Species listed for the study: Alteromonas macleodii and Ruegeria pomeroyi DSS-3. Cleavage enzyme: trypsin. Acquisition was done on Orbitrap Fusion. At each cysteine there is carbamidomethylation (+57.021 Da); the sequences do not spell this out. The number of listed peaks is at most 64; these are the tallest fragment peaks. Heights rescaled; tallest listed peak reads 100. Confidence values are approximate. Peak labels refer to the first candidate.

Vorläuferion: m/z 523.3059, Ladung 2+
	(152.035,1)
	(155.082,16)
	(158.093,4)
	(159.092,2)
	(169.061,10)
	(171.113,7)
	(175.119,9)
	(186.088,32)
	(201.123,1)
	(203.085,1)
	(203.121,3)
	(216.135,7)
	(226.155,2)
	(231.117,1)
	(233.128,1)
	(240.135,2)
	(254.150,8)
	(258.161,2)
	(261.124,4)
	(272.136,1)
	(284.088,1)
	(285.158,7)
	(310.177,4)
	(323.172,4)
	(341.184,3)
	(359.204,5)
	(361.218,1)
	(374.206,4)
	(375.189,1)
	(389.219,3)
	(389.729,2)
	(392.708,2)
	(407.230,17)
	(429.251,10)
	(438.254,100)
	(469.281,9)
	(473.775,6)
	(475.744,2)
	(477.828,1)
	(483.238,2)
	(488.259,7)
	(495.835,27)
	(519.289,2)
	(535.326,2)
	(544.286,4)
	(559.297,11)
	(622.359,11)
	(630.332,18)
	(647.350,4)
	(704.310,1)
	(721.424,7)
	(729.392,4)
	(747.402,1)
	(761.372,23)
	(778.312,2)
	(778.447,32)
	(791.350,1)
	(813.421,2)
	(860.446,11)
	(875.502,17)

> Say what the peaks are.
310.18 y2 +YK | 407.23 y3 +P | 535.33 y4 +K | 622.36 y5 +S | 721.42 y6 +V | 361.22 y6^2 | 778.45 y7 +G | 389.73 y7^2 | 875.50 y8 +P | 438.25 y8^2 | 473.78 y9^2 +A | 171.11 b2 +VA | 389.22 y3-H2O | 429.25 y8-H2O^2 | 155.08 int PG | 216.14 int SK | 226.16 int KP | 233.13 int PY-CO | 254.15 int PGV | 261.12 int PY | 341.18 int PGVS | 469.28 int PGVSK

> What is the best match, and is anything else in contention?
VAPGVSKPYK
Chance of being right: 0.99
Likely also present: GQVMAAAQNR, charge 2, m/z 523.26; its peaks: 175.12 y1 | 186.09 b2 | 285.16 b3 | 488.26 y4 | 559.30 y5 | 630.33 y6 | 761.37 y7 | 860.45 y8